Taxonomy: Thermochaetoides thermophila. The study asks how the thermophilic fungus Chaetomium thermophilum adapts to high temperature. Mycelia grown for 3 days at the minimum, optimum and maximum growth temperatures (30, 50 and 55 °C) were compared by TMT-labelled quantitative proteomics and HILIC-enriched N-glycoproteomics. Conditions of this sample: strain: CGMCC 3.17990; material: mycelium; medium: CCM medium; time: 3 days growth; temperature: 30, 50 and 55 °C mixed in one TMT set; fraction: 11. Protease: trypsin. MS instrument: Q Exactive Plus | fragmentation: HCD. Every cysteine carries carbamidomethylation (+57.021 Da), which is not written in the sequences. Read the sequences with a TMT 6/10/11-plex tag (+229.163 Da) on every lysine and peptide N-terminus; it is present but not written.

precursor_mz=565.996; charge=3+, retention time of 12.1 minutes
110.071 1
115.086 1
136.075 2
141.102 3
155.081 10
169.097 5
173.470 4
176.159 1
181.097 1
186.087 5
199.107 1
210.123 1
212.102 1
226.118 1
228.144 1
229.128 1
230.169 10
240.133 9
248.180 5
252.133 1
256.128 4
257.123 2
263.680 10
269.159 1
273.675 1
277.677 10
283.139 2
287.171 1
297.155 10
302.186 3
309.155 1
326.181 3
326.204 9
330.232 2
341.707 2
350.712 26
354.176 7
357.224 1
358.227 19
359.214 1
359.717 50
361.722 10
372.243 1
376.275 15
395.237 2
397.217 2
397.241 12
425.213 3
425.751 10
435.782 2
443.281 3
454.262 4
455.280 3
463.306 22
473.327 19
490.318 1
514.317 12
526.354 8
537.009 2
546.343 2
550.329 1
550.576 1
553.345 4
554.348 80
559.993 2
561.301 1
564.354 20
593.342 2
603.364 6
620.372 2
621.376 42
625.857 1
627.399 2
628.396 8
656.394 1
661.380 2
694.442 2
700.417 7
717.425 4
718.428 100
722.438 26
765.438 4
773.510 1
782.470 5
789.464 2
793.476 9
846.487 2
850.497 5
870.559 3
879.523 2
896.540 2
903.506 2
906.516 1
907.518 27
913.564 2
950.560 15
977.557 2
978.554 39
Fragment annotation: 376.275 y1 | 463.306 y2 | 564.354 y3 | 621.376 y4 | 718.428 y5 | 359.717 y5++ | 789.464 y6 | 395.237 y6++ | 846.487 y7 | 903.506 y8 | 358.227 b1 | 455.280 b2 | 554.348 b3 | 722.438 b5 | 793.476 b6 | 850.497 b7 | 907.518 b8 | 978.554 b9 | 546.343 y3-H2O | 273.675 y3-H2O++ | 603.364 y4-H2O | 302.186 y4-H2O++ | 700.417 y5-H2O | 350.712 y5-H2O++ | 330.232 a1 | 526.354 a3 | 694.442 a5 | 879.523 a8 | 950.560 a9 | 559.993 parent-H2O+++ | 141.102 internal PA-CO | 155.081 internal PG | 169.097 internal PA | 186.087 internal AGG | 226.118 internal GAP | 240.133 internal PAA | 256.128 internal PGT | 257.123 internal AAGG | 283.139 internal GGAP | 297.155 internal PAAG | 354.176 internal PAAGG | 425.213 internal PAAGGA | 230.169 tag ion
Suggested sequence: QPVPAAGGAPGTSK
Posterior probability: 99%
Modifications: only the fixed ones | Chemical formula: C69[13C]8H128N18[15N]2O22 | Calculated mass: 1694.9721 Da | Matched intensity: 76% | Bond coverage: 12 of 13 | From protein: Protein GET1 (GET1, G0S1H2) | Species: Chaetomium thermophilum | Neutral mass: 1694.966 Da